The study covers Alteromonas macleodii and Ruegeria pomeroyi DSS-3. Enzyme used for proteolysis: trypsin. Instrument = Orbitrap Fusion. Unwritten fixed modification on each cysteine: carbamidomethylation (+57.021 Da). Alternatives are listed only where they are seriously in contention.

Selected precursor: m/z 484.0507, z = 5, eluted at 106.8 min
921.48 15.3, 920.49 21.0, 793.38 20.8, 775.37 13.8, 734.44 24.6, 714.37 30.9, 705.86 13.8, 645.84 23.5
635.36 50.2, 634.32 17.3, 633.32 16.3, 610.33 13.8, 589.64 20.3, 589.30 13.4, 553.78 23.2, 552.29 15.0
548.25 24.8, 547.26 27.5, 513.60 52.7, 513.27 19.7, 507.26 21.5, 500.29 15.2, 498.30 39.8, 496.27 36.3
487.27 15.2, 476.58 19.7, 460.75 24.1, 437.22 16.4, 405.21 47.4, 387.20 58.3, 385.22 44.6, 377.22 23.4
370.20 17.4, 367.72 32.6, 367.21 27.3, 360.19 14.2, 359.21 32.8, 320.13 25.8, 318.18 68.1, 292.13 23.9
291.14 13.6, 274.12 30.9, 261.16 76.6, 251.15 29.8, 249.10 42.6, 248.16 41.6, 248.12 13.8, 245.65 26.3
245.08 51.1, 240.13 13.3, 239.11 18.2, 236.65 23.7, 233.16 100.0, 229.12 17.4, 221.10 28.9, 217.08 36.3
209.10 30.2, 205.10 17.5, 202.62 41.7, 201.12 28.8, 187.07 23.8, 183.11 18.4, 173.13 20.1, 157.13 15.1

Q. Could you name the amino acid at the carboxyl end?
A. Lysine (K)

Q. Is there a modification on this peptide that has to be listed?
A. No modification to report.

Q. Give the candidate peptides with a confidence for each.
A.
1) IFGSIDEVQHALDAGEVHLHTK - very high, 99%

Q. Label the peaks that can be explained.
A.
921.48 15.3 n/a, 920.49 21.0 y8, 793.38 20.8 n/a, 775.37 13.8 n/a, 734.44 24.6 y6, 714.37 30.9 y13++, 705.86 13.8 y13-NH3++, 645.84 23.5 y12++
635.36 50.2 y5, 634.32 17.3 n/a, 633.32 16.3 b6, 610.33 13.8 n/a, 589.64 20.3 n/a, 589.30 13.4 n/a, 553.78 23.2 y10++, 552.29 15.0 y15+++
548.25 24.8 n/a, 547.26 27.5 n/a, 513.60 52.7 n/a, 513.27 19.7 n/a, 507.26 21.5 n/a, 500.29 15.2 b5-H2O, 498.30 39.8 y4, 496.27 36.3 y9++
487.27 15.2 y9-H2O++, 476.58 19.7 y13+++, 460.75 24.1 y8++, 437.22 16.4 HALD internal, 405.21 47.4 b4, 387.20 58.3 b4-H2O, 385.22 44.6 y3, 377.22 23.4 a4
370.20 17.4 n/a, 367.72 32.6 y6++, 367.21 27.3 y3-H2O, 360.19 14.2 n/a, 359.21 32.8 y6-NH3++, 320.13 25.8 n/a, 318.18 68.1 b3, 292.13 23.9 FGS internal
291.14 13.6 n/a, 274.12 30.9 FGS-H2O internal, 261.16 76.6 b2, 251.15 29.8 HL internal, 249.10 42.6 n/a, 248.16 41.6 y2, 248.12 13.8 n/a, 245.65 26.3 n/a
245.08 51.1 DE internal, 240.13 13.3 n/a, 239.11 18.2 HT internal, 236.65 23.7 n/a, 233.16 100.0 a2, 229.12 17.4 ID internal, 221.10 28.9 HT-H2O internal, 217.08 36.3 DE-CO internal
209.10 30.2 HA internal, 205.10 17.5 FG internal, 202.62 41.7 n/a, 201.12 28.8 SI internal, 187.07 23.8 DA internal, 183.11 18.4 SI-H2O internal, 173.13 20.1 SI-CO internal, 157.13 15.1 n/a

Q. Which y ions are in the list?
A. y2, y3, y4, y5, y6, y8, y9, y10, y12, y13 and y15.

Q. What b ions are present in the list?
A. b2, b3, b4 and b6.

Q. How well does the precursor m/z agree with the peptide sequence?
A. Compared with the calculated m/z (484.0509), the error amounts to -0.5 ppm.